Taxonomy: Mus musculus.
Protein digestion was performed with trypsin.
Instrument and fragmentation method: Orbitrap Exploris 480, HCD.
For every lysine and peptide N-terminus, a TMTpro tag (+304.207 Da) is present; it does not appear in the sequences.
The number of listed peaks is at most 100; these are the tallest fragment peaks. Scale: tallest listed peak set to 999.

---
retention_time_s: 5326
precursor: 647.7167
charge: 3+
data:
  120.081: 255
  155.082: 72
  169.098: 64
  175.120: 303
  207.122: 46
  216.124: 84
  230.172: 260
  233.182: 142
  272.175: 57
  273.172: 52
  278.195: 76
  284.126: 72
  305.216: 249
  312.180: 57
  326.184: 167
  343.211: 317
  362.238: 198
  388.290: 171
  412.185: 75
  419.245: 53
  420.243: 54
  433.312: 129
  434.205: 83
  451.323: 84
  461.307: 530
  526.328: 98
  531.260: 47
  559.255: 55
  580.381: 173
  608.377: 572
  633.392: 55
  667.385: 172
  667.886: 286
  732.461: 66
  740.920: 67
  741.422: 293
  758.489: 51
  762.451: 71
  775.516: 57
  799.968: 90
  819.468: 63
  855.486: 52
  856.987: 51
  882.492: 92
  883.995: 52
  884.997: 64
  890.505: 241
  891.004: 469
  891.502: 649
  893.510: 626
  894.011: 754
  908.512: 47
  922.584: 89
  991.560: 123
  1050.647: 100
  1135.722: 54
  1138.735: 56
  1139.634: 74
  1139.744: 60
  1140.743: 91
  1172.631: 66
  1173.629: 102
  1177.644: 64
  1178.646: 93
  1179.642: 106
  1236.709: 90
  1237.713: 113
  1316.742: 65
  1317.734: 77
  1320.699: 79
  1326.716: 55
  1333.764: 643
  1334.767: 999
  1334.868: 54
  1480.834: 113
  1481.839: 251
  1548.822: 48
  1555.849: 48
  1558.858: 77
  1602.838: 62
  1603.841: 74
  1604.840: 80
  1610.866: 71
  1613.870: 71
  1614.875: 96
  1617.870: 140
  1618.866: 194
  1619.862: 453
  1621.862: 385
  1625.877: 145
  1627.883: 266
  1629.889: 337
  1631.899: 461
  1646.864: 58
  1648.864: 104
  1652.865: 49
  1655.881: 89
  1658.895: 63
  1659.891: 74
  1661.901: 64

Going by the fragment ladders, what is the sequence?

At charge 3+, a precursor m/z of 647.7167 gives a neutral mass of 1940.128 Da.

y-ion series, C-terminus onward, starting at 19.018 (water plus a proton):
y1 175.120: +156.102 = R
y3 343.211: +168.091 = maybe A + P; order not shown
y4 775.516: +432.305 = K(+304.21)
y5 922.584: +147.068 = F
y6 1050.647: +128.063 = Q
y ion 1236.709: +186.062 = maybe W, or A + D, or E + G; order not shown
y ion 1333.764: +97.055 = P
y ion 1480.834: +147.070 = F
MH+ - last y ion: 460.30 = maybe R, or G + V, after taking off the terminal +304.21; order not shown

For the b series, read from the N-terminus and start from a proton (1.007):
b1 362.238: +361.231 = G with the terminal +304.21
b2 461.307: +99.069 = V
b3 608.377: +147.070 = F
b5 762.451: +154.074 = maybe G + P; order not shown
b6 891.502: +129.051 = E

Across the two ladders, b 762.451 to the complement of y 1236.709: 57.02 = G

Sequence with mass gaps: GVFPGEQFK<gap 168.091>R.

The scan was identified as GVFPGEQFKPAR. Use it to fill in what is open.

- PA: calculated 168.090, observed 168.091
The whole peptide comes to 1940.113 Da, against 1940.128 measured.

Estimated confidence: confident, 99%
Ions assigned:
mz,ion
1334.767,y9 M+1
891.502,b6
1333.764,y9
608.377,b3
461.307,b2
343.211,y3
175.120,y1
120.081,Imm-F
305.216,whole tag
362.238,b1
580.381,a3
667.385,y9^2
326.184,y3-NH3
433.312,a2
991.560,internal PGEQFK
1237.713,y8 M+1
1480.834,y10
1050.647,y6
799.968,b9^2
1236.709,y8
922.584,y5
1317.734,y9-NH3 M+1
412.185,internal PGEQ
284.126,internal PGE
762.451,b5
740.920,y10^2
1316.742,y9-NH3
775.516,y4
559.255,internal PGEQF
758.489,y4-NH3